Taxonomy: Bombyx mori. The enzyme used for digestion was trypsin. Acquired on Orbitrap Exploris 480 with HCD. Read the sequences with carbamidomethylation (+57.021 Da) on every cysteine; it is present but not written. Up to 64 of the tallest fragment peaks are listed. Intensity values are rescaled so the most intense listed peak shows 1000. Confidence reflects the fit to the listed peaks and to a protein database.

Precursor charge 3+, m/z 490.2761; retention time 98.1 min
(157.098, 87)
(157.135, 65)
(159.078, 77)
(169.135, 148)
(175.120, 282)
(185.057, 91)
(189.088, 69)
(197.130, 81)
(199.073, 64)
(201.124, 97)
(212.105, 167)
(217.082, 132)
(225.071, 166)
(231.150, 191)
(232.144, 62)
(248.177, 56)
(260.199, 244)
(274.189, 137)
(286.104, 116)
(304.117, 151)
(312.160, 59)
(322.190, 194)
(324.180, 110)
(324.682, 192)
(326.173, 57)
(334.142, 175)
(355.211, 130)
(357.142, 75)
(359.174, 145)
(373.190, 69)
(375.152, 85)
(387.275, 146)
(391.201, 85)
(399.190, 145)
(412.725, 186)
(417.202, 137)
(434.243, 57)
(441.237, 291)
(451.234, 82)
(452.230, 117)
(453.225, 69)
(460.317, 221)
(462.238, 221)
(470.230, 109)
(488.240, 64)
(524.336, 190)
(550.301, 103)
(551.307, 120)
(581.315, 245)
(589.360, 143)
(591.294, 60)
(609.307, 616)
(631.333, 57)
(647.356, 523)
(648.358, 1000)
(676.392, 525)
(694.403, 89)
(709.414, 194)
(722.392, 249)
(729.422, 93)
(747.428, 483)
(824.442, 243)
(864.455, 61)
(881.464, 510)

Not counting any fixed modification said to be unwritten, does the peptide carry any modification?
No, none to report.

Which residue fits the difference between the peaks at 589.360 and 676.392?
The difference is 87.032, which corresponds to serine (S), residue mass 87.032.

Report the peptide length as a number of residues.
Number of residues: 13.

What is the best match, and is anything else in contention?
KFDAFLASESLIK
Confidence: 99%

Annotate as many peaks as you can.
260.199 -> y2; 460.317 -> y4; 589.360 -> y5; 676.392 -> y6; 747.428 -> y7; 391.201 -> b3; 462.238 -> b4; 609.307 -> b5; 722.392 -> b6; 729.422 -> y7-18; 373.190 -> b3-18; 591.294 -> b5-18; 248.177 -> a2; 434.243 -> a4; 581.315 -> a5; 286.104 -> internal SES-18; 304.117 -> internal SES; 334.142 -> internal FDA; 375.152 -> internal ASES; 417.202 -> internal SESL

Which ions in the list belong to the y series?
y2, y4, y5, y6 and y7.

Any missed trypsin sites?
1, after K1.